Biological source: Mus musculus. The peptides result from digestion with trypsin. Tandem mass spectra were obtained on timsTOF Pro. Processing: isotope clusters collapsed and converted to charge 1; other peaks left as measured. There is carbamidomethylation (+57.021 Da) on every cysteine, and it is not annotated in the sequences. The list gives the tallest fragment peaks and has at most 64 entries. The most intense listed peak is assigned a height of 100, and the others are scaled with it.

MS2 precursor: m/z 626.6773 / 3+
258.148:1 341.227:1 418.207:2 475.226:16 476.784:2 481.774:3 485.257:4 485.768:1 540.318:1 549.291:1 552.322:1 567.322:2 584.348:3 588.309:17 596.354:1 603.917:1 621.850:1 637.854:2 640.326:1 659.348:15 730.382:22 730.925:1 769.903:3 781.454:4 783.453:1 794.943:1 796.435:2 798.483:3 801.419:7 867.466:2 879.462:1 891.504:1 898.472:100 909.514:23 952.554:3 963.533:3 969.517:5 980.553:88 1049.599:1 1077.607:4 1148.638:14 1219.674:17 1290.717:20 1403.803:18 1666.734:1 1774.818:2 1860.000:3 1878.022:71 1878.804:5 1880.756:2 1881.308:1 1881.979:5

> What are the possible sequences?
AIRPEK[+86.0368]QAPAAALGQDR
Match confidence: 0.90

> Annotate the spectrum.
[(418.207, "y3 +QDR"), (475.226, "y4 +G"), (588.309, "y5 +L"), (659.348, "y6 +A"), (730.382, "y7 +A"), (801.419, "y8 +A"), (898.472, "y9 +P"), (969.517, "y10 +A"), (485.257, "y10(2+)"), (549.291, "y11(2+) +Q"), (341.227, "b3 +AIR"), (567.322, "b5 +PE"), (781.454, "b6 +K[+86.0368]"), (909.514, "b7 +Q"), (980.553, "b8 +A"), (1077.607, "b9 +P"), (1148.638, "b10 +A"), (1219.674, "b11 +A"), (1290.717, "b12 +A"), (1403.803, "b13 +L"), (730.925, "b14(2+) +G"), (794.943, "b15(2+) +Q"), (891.504, "b7-H2O"), (963.533, "b8-NH3"), (481.774, "b8-H2O(2+)"), (952.554, "a8"), (1878.022, "prec"), (640.326, "internal PEK[+86.0368]QA")]

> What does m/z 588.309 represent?
The peak at m/z 588.309 is the ion y5, which here means the last 5 residues (LGQDR), charge 1+.